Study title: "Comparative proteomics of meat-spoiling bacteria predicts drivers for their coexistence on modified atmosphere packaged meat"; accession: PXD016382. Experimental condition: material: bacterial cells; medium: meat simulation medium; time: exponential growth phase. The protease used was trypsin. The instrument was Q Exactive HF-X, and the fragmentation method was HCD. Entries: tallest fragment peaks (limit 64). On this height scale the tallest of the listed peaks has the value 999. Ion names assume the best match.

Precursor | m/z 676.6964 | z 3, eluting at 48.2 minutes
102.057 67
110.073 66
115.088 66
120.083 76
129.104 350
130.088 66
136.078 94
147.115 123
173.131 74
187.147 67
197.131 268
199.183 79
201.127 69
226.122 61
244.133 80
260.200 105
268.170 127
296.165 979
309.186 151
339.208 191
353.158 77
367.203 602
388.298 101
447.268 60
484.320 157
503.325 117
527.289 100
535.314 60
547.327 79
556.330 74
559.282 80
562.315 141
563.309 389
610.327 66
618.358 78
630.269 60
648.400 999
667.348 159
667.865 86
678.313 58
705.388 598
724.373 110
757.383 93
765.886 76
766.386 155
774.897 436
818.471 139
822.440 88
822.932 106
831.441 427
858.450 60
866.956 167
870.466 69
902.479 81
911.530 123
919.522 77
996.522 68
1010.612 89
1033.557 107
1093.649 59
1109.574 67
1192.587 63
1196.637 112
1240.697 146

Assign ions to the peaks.
147.115	y1
260.200	y2
388.298	y3
503.325	y4
618.358	y5
705.388	y6
818.471	y7
919.522	y8
1033.557	y9
1196.637	y10
667.348	y11^2
724.373	y12^2
774.897	y13^2
831.441	y14^2
866.956	y15^2
902.479	y16^2
296.165	b3
367.203	b4
129.104	y1-H2O
130.088	y1-NH3
765.886	y13-H2O^2
766.386	y13-NH3^2
822.440	y14-H2O^2
822.932	y14-NH3^2
858.450	y15-NH3^2
1192.587	b11-H2O
197.131	a2
268.170	a3
339.208	a4
173.131	IS-CO internal
201.127	IS internal
244.133	DK internal
110.073	Imm-H
136.078	Imm-Y

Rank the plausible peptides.
(-17.03)-QIAALTNHYNTISDDKLK (secure)

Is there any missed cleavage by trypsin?
Yes, 1; the enzyme did not cut after K16.

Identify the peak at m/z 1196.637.
m/z 1196.637: y10, the last 10 residues (YNTISDDKLK), charge 1+.